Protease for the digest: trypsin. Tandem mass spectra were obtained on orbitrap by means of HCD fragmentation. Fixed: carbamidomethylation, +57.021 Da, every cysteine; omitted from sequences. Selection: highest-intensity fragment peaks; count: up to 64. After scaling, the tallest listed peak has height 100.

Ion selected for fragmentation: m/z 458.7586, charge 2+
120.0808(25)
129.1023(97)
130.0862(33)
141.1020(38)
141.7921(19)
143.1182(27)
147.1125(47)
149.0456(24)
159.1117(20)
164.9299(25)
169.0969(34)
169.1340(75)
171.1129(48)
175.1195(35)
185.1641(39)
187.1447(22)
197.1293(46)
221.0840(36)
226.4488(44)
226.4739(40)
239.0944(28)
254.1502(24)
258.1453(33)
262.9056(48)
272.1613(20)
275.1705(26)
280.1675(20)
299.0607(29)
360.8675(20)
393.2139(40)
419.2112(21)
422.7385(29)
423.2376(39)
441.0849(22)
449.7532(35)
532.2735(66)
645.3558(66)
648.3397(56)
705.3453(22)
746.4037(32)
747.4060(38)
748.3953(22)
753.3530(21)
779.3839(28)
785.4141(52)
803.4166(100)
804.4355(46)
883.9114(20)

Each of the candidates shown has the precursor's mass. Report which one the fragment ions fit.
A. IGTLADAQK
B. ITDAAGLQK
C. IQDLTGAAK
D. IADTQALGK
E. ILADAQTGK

A = IGTLADAQK.

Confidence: near certain
Labelled peaks: 129.1023 (y1-H2O), 130.0862 (y1-NH3), 143.1182 (a2), 147.1125 (y1), 171.1129 (b2), 254.1502 (b3-H2O), 258.1453 (y2-NH3), 272.1613 (b3), 275.1705 (y2), 393.2139 (y8-H2O++), 449.7532 (precursor-H2O++), 532.2735 (y5), 645.3558 (y6), 746.4037 (y7), 785.4141 (y8-H2O), 803.4166 (y8)